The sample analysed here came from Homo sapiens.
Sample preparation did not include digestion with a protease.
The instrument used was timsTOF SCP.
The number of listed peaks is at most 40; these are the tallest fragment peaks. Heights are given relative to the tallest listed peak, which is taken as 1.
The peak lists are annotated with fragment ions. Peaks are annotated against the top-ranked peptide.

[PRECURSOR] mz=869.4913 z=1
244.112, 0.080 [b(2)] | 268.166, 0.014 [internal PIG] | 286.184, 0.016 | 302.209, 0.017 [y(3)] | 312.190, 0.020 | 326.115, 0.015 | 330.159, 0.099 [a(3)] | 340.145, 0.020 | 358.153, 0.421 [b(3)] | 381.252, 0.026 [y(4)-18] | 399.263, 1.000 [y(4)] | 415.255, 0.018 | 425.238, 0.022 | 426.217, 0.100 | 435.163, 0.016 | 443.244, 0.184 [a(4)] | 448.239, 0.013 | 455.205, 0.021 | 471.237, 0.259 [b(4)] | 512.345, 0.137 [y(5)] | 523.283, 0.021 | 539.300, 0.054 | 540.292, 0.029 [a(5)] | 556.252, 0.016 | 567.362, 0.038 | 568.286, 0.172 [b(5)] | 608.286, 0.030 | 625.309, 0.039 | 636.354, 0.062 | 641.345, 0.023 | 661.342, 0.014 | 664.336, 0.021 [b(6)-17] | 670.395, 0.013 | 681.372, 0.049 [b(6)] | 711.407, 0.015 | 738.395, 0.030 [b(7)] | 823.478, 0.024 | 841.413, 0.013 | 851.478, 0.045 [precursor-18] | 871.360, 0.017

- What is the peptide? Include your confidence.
  GWNIPIGL
Confidence in the match: 99%

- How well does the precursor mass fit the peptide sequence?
  The theoretical value, m/z 869.4880, yields a relative error of +3.8 ppm.

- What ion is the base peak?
  The peak at m/z 399.263 comes from y(4), that is, the last 4 residues (PIGL), charge 1+.

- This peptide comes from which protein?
  Serotransferrin (TF, P02787), residues 146 to 153.

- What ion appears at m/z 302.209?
  The peak at m/z 302.209 comes from y(3), that is, the last 3 residues (IGL), charge 1+.